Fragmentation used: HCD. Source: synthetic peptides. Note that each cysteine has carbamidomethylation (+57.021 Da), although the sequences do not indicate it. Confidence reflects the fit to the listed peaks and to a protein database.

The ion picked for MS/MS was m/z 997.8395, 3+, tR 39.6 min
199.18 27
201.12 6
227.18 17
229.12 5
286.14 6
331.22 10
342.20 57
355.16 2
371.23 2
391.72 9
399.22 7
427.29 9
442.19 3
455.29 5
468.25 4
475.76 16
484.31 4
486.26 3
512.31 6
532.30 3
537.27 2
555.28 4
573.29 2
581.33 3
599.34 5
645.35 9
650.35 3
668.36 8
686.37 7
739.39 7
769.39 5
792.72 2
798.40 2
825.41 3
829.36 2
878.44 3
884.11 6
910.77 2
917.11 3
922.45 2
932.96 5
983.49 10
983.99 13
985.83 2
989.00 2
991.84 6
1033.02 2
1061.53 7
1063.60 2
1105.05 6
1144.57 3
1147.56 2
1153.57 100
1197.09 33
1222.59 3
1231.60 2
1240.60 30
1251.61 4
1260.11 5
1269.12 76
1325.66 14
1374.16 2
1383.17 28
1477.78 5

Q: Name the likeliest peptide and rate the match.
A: LLDLGSSPSGVTSQGDSTPELPAPPAADRR
Probability correct: 99%
Other possibilities: none close

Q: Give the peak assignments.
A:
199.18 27 a2
201.12 6 internal VT
227.18 17 b2
229.12 5 internal LD
286.14 6 internal DLG
331.22 10 y2
342.20 57 b3
355.16 2 internal PAAD
371.23 2 n/a
391.72 9 y7²⁺
399.22 7 internal LDLG
427.29 9 a4
442.19 3 n/a
455.29 5 b4
468.25 4 n/a
475.76 16 y9²⁺
484.31 4 a5
486.26 3 n/a
512.31 6 b5
532.30 3 y10²⁺
537.27 2 n/a
555.28 4 n/a
573.29 2 n/a
581.33 3 b6-H2O
599.34 5 b6
645.35 9 y12²⁺
650.35 3 n/a
668.36 8 b7-H2O
686.37 7 b7
739.39 7 y14²⁺
769.39 5 n/a
792.72 2 n/a
798.40 2 n/a
825.41 3 y16²⁺
829.36 2 n/a
878.44 3 n/a
884.11 6 y27³⁺
910.77 2 n/a
917.11 3 n/a
922.45 2 y28³⁺
932.96 5 y18²⁺
983.49 10 y19²⁺
983.99 13 y19²⁺ 13C
985.83 2 n/a
989.00 2 n/a
991.84 6 precursor-H2O³⁺
1033.02 2 y20²⁺
1061.53 7 y21²⁺
1063.60 2 y10
1105.05 6 y22²⁺
1144.57 3 y23-H2O²⁺
1147.56 2 n/a
1153.57 100 y23²⁺
1197.09 33 y24²⁺
1222.59 3 n/a
1231.60 2 y25-H2O²⁺
1240.60 30 y25²⁺
1251.61 4 n/a
1260.11 5 y26-H2O²⁺
1269.12 76 y26²⁺
1325.66 14 y27²⁺
1374.16 2 y28-H2O²⁺
1383.17 28 y28²⁺
1477.78 5 y14